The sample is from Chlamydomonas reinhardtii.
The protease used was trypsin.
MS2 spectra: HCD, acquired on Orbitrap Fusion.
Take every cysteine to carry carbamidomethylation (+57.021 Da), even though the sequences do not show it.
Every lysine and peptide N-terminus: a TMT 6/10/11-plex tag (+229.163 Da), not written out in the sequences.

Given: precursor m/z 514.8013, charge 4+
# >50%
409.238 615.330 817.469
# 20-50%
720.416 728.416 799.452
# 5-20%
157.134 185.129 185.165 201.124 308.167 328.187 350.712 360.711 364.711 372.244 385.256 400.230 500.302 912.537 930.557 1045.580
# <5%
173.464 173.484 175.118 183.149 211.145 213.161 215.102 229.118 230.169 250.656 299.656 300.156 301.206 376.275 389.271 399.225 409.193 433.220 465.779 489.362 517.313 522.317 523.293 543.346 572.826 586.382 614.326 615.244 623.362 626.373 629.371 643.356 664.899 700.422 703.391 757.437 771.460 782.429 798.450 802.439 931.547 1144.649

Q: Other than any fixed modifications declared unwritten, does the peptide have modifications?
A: None.

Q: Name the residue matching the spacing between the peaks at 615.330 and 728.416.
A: Peak-to-peak difference 113.086; matches leucine or isoleucine (L/I), residue mass 113.084.

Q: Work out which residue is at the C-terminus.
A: R = arginine.

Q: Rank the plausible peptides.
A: AAQDIALVDLPPTHPIR 99%

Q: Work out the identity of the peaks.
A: IA-28 internal = 157.134; y1 = 175.118; LP-28 internal = 183.149; IA internal = 185.129; LV-28 internal = 185.165; DI-28 internal = 201.124; LP internal = 211.145; LV internal = 213.161; VD internal = 215.102; DI internal = 229.118; tag ion = 230.169; DIA internal = 300.156; b1 = 301.206; LVD internal = 328.187; y6(2+) = 360.711; b2 = 372.244; y3 = 385.256; ALVD internal = 399.225; y7-18(2+) = 400.230; y7(2+) = 409.238; PPTH internal = 433.220; y8(2+) = 465.779; b3 = 500.302; y4 = 522.317; y9(2+) = 523.293; y10(2+) = 572.826; b4 = 615.330; y5 = 623.362; y11(2+) = 629.371; PPTHPI internal = 643.356; a5 = 700.422; y6-17 = 703.391; y6 = 720.416; b5 = 728.416; a6 = 771.460; b6-17 = 782.429; b6 = 799.452; y7 = 817.469; b7 = 912.537; y8 = 930.557; y9 = 1045.580; y10 = 1144.649

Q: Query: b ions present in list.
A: b1, b2, b3, b4, b5, b6 and b7.

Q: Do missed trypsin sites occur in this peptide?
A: The peptide contains none.